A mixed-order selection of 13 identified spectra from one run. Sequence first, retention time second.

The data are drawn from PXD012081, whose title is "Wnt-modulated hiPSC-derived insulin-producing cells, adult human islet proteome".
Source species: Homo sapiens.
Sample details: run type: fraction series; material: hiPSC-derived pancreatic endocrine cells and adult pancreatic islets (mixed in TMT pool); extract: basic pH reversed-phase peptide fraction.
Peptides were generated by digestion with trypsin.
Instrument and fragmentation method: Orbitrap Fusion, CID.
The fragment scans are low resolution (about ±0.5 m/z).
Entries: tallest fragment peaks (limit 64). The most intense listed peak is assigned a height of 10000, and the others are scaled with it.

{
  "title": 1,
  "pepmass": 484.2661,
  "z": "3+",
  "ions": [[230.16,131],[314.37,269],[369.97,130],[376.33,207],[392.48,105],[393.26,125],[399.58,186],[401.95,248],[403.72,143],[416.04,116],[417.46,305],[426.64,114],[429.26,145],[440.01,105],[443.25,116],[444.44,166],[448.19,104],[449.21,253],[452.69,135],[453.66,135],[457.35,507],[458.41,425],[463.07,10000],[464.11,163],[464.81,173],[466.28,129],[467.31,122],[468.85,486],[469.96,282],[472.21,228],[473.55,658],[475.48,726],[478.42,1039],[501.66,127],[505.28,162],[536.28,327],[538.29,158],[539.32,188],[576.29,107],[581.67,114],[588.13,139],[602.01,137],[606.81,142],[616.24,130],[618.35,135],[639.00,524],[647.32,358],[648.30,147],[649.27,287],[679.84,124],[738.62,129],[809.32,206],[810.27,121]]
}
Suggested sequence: (tmt)-RAVVM(ox)ISC(cam)NR
Confidence: secure
Fragment assignments: 401.95 [b5(2+)], 449.21 [y3], 457.35 [b2], 478.42 [parent-18(3+)], 536.28 [y4], 639.00 [b9(2+)], 649.27 [y5]
Retention time: 29.5 min

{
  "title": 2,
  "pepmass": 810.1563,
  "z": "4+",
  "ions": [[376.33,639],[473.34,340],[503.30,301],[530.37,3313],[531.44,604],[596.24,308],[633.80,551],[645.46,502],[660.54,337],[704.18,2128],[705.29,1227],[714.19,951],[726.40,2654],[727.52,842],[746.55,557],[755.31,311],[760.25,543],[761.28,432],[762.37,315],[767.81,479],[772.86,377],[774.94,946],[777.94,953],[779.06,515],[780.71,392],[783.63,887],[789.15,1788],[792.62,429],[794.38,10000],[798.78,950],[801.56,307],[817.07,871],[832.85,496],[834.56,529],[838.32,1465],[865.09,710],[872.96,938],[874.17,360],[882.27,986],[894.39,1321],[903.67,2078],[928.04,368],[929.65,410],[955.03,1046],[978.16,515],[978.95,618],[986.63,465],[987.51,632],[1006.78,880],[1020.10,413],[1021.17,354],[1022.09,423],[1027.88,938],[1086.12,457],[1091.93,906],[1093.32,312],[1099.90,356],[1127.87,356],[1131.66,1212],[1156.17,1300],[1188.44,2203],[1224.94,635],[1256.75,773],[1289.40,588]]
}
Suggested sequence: (tmt)-M(ox)EQC(cam)YLK(tmt)WDEDEC(cam)IHPVPGK(tmt)
Confidence: secure
Fragment assignments: 376.33 [y1], 530.37 [y3], 531.44 [y3 iso1], 726.40 [y5], 727.52 [y5 iso1], 794.38 [b4], 838.32 [b15(3+)], 903.67 [b17(3+)], 929.65 [b10(2+)], 1131.66 [b13(2+)], 1188.44 [b14(2+)], 1256.75 [b15(2+)]
Retention time: 115.7 min

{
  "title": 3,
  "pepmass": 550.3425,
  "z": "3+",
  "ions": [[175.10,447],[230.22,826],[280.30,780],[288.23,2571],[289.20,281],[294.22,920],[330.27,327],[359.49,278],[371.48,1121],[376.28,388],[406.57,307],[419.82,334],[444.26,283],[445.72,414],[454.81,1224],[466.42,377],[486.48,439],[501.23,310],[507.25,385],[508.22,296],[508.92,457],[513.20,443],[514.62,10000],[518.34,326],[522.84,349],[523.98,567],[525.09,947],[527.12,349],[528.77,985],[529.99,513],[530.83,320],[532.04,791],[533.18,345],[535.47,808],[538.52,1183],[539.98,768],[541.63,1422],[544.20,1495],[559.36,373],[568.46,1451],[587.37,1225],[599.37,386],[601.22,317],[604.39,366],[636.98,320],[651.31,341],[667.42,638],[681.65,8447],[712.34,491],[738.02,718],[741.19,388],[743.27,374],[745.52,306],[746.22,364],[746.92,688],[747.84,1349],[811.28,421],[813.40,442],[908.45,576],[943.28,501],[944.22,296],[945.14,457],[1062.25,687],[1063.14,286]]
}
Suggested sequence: (tmt)-K(tmt)PGPPLSPEIR
Confidence: secure
Fragment assignments: 175.10 [y1], 288.23 [y2], 294.22 [b1(2+)], 371.48 [b3(2+)], 454.81 [y8(2+)], 514.62 [y4], 525.09 [b6(2+)], 544.20 [parent-18(3+)], 568.46 [b7(2+)], 587.37 [b1], 601.22 [y5], 667.42 [b2-17], 681.65 [b9(2+)], 738.02 [b10(2+)], 811.28 [y7], 908.45 [y8]
Retention time: 60.5 min

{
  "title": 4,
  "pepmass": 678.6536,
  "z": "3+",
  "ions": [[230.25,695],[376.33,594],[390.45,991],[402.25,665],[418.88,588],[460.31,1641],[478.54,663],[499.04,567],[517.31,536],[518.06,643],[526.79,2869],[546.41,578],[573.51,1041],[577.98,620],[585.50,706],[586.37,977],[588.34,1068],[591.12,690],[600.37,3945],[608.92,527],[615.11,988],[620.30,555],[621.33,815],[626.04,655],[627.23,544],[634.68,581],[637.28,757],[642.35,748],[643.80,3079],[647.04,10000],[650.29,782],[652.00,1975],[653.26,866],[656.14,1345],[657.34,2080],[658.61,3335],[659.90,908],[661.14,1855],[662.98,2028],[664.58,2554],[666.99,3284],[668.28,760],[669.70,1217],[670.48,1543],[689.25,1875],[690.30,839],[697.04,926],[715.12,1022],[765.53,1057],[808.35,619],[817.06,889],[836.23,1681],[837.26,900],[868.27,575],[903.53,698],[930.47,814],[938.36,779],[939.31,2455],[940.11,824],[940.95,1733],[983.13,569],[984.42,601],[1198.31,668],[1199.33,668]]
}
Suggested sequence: (tmt)-HC(cam)HDGTNFFTGEAGVR
Confidence: secure
Fragment assignments: 390.45 [b4(2+)], 402.25 [y4], 499.04 [a2], 588.34 [y6], 689.25 [y7], 690.30 [y7 iso1], 817.06 [b12(2+)], 836.23 [b5 or y8], 930.47 [b15(2+)]
Retention time: 42.7 min

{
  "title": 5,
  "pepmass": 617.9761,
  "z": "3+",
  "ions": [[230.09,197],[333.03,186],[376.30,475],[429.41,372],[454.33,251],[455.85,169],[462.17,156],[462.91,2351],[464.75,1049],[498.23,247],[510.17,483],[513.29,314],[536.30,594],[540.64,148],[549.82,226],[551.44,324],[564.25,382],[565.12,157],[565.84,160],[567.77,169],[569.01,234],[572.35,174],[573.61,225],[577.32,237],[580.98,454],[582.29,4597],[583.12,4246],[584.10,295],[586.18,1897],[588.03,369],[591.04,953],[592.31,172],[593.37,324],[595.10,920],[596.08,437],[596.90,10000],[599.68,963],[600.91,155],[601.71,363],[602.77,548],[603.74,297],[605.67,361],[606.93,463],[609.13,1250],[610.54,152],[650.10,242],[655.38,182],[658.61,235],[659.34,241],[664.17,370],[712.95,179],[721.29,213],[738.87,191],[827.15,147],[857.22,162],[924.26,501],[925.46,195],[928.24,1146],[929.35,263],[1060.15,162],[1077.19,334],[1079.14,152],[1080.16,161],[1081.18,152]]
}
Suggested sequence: (tmt)-MHTEEAPYQC(cam)K(tmt)
Confidence: secure
Fragment assignments: 376.30 [y1], 429.41 [b5(2+)], 462.91 [y5(2+)], 464.75 [b6(2+)], 513.29 [b7(2+)], 536.30 [y2], 586.18 [b8-18(2+) or b8-17(2+)], 595.10 [b8(2+)], 664.17 [y3], 924.26 [y5], 928.24 [b6], 929.35 [b6 iso1]
Retention time: 31.8 min

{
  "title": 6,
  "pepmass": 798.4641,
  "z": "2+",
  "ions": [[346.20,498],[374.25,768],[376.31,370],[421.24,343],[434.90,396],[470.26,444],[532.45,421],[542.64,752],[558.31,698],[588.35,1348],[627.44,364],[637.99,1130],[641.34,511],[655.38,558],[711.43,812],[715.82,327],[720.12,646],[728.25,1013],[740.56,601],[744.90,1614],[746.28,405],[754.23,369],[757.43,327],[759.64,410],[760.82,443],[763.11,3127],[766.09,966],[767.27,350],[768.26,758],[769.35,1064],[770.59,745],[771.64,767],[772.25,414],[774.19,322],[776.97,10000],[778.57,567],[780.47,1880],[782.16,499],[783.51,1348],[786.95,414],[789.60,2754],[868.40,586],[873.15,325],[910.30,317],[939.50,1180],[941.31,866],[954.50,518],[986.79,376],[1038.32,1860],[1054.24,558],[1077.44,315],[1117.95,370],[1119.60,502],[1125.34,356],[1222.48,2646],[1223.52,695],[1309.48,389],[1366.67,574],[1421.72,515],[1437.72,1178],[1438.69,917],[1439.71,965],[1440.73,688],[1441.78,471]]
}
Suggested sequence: (tmt)-GSPAINVAVHVFR
Confidence: secure
Fragment assignments: 346.20 [a2], 374.25 [b2], 421.24 [y3], 558.31 [y4], 588.35 [b10(2+)], 627.44 [a5], 637.99 [b11(2+)], 711.43 [b12(2+) or y6-17], 728.25 [y6], 769.35 [b6], 789.60 [parent-18(2+)], 868.40 [b7], 939.50 [b8], 941.31 [y8], 1038.32 [b9], 1222.48 [y11], 1223.52 [y11 iso1], 1421.72 [b12]
Retention time: 105.2 min

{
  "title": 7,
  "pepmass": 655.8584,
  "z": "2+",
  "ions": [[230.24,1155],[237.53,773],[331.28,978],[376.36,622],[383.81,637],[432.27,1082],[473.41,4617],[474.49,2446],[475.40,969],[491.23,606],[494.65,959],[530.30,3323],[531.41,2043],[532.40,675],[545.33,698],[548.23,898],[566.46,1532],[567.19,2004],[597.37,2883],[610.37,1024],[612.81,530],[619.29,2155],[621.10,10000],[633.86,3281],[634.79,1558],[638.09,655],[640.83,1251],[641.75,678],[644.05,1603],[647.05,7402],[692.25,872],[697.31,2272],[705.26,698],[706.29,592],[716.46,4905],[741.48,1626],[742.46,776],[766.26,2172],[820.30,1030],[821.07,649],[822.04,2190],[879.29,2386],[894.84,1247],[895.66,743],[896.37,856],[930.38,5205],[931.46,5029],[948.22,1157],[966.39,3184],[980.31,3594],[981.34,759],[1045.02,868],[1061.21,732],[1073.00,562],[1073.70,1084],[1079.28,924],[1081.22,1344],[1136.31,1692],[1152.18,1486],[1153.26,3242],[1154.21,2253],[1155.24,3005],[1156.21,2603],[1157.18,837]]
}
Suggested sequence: (tmt)-TC(cam)QFLSIGR
Confidence: secure
Fragment assignments: 331.28 [b1], 432.27 [y4], 491.23 [b2], 545.33 [y5], 619.29 [b3], 647.05 [parent-18(2+)], 692.25 [y6], 766.26 [b4], 820.30 [y7], 879.29 [b5], 948.22 [b6-18], 966.39 [b6], 980.31 [y8], 981.34 [y8 iso1], 1079.28 [b7], 1136.31 [b8]
Retention time: 72.6 min

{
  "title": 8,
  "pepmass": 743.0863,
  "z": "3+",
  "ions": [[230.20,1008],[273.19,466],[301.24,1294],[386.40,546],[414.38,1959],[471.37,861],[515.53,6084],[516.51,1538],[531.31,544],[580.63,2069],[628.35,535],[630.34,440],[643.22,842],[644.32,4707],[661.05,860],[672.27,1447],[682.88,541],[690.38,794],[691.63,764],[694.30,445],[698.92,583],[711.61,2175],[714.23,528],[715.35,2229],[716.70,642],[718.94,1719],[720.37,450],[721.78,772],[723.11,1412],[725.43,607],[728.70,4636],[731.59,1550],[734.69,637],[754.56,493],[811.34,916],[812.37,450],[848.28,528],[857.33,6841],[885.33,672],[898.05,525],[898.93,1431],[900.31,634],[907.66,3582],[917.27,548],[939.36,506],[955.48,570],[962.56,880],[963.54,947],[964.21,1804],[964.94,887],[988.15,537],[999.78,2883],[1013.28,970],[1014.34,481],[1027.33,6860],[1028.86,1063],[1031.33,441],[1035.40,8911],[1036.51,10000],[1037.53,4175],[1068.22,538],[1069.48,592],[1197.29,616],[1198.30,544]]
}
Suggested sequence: (tmt)-AITPQAQEELQK(tmt)QER
Confidence: secure
Fragment assignments: 273.19 [a1], 301.24 [b1], 386.40 [a2], 414.38 [b2], 515.53 [b3], 516.51 [b3 iso1], 580.63 [y7(2+)], 643.22 [y14(3+)], 811.34 [b6], 812.37 [b6 iso1], 857.33 [y12(2+)], 907.66 [y13(2+)], 962.56 [b13(2+)], 964.21 [y14(2+)], 1027.33 [b14(2+)]
Retention time: 50.5 min

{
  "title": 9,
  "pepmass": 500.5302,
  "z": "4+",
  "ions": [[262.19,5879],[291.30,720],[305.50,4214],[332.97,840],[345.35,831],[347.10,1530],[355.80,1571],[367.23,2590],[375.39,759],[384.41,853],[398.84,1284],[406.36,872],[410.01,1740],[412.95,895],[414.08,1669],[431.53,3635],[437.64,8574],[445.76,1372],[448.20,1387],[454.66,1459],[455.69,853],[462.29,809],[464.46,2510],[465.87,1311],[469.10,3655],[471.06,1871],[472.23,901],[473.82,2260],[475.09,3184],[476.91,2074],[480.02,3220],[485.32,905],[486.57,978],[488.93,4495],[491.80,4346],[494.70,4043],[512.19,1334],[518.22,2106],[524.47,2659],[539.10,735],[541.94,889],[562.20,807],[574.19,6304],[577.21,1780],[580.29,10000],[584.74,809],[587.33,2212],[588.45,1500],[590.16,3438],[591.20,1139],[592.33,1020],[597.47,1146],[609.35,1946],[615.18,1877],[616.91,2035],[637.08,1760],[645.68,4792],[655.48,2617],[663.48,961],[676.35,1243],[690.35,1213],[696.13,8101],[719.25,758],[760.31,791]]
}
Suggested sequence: (tmt)-HLETGGQK(tmt)IEADSR
Confidence: secure
Fragment assignments: 262.19 [y2], 305.50 [b3(2+)], 355.80 [b4(2+)], 367.23 [b1], 384.41 [b5(2+)], 412.95 [b6(2+)], 437.64 [b8(3+)], 448.20 [y4], 462.29 [b2-18], 475.09 [b9(3+)], 476.91 [b7(2+)], 524.47 [y7(2+)], 539.10 [y13-18(3+)], 577.21 [y5], 580.29 [b12(3+)], 609.35 [b3], 616.91 [y9(2+)], 645.68 [y10(2+)], 655.48 [b8(2+)], 690.35 [y6], 696.13 [y11(2+)], 760.31 [y12(2+)]
Retention time: 31.0 min

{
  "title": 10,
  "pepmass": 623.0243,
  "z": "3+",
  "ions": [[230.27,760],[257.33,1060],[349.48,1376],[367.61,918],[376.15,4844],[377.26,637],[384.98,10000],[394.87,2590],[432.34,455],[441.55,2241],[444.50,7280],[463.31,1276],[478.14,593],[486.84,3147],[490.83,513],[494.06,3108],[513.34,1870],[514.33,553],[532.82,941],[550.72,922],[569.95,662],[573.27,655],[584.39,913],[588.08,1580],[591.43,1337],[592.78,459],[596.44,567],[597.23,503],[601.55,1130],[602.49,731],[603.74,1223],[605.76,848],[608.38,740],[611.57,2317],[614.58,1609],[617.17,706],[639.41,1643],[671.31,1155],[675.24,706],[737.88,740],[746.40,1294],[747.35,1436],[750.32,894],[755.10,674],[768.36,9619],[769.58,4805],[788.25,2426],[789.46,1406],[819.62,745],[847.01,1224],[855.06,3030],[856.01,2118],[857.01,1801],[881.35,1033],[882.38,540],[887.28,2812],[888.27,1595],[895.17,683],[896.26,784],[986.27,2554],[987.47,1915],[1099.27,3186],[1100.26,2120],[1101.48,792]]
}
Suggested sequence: (tmt)-NNGC(cam)LVVLPGTHK(tmt)
Confidence: secure
Fragment assignments: 257.33 [y2(2+)], 376.15 [y1], 377.26 [y1 iso1], 384.98 [y5(2+)], 432.34 [y6-18(2+)], 441.55 [y6(2+)], 444.50 [b6(2+)], 490.83 [y7(2+)], 494.06 [b7(2+)], 513.34 [y2], 514.33 [y2 iso1], 550.72 [b8(2+)], 617.17 [parent-18(3+)], 671.31 [y4], 675.24 [b4], 746.40 [b12(2+)], 750.32 [y5-18], 768.36 [y5], 788.25 [b5], 881.35 [y6], 882.38 [y6 iso1], 887.28 [b6], 888.27 [b6 iso1], 986.27 [b7], 987.47 [b7 iso1], 1099.27 [b8], 1100.26 [b8 iso1]
Retention time: 74.6 min

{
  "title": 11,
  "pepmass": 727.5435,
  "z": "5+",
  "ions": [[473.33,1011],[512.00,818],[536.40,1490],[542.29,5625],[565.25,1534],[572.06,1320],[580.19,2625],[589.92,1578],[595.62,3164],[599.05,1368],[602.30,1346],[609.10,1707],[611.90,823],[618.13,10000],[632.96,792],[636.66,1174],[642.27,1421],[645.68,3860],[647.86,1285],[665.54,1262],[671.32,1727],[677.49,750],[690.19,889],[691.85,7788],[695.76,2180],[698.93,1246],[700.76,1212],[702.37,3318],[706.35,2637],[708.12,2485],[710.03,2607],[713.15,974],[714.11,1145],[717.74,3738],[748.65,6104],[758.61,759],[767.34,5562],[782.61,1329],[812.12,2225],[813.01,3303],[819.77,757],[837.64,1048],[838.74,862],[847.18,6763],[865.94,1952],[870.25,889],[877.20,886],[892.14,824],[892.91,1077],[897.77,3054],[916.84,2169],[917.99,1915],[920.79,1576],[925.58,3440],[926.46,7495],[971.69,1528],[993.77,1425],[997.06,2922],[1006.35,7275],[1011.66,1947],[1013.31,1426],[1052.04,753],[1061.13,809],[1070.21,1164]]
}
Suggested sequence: (tmt)-DQEC(cam)DK(tmt)FNQC(cam)GTC(cam)NEFK(tmt)EC(cam)HAIR
Confidence: secure
Fragment assignments: 473.33 [b2], 602.30 [b3], 710.03 [y9(2+)], 748.65 [b8(2+)], 847.18 [y11(2+)], 897.77 [y12(2+)], 971.69 [b12(2+)], 1006.35 [y14(2+)], 1070.21 [y15(2+)]
Retention time: 59.4 min

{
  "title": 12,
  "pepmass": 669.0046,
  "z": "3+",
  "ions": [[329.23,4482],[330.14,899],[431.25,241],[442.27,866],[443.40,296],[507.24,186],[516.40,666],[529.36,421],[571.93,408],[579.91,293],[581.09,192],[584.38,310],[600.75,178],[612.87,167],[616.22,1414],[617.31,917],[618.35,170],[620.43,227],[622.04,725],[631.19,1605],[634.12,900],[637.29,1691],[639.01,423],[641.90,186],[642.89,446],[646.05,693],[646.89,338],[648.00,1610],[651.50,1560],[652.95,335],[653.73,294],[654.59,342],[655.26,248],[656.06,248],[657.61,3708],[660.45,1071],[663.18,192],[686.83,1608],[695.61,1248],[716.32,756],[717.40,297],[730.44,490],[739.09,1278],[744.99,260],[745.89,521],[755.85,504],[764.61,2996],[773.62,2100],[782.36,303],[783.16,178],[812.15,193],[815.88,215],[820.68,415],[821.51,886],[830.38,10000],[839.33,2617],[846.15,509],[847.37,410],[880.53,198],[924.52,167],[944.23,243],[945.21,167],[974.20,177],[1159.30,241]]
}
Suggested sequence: (tmt)-MQQVGGNSQTESSLPGR
Confidence: secure
Fragment assignments: 329.23 [y3], 442.27 [y4], 443.40 [y4 iso1], 516.40 [b8(2+)], 529.36 [y5], 616.22 [y6], 631.19 [b10(2+)], 695.61 [b11(2+)], 716.32 [b4], 717.40 [b4 iso1], 739.09 [b12(2+)], 773.62 [b13-18(2+) or b5], 782.36 [b13(2+)], 830.38 [b6], 839.33 [b14(2+)]
Retention time: 38.4 min

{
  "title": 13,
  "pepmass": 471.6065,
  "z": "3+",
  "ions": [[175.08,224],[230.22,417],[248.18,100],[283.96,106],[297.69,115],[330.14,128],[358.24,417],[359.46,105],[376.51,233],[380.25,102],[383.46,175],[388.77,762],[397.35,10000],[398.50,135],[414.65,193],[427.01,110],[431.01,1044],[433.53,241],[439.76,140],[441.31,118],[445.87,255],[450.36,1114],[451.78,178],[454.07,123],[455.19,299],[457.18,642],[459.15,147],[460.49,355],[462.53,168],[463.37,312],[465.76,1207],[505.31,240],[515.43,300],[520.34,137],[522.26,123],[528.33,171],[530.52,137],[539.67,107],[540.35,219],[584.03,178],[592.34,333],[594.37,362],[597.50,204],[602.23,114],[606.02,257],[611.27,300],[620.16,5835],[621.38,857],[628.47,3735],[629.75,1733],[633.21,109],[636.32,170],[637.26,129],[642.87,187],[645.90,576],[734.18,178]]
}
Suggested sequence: (tmt)-QFDNFK(tmt)R
Confidence: probable
Fragment assignments: 175.08 [y1], 358.24 [b1], 397.35 [y4(2+)], 465.76 [parent-18(3+)], 505.31 [b2], 515.43 [y2-17], 592.34 [a3], 620.16 [b6(2+) or b3]
Retention time: 41.4 min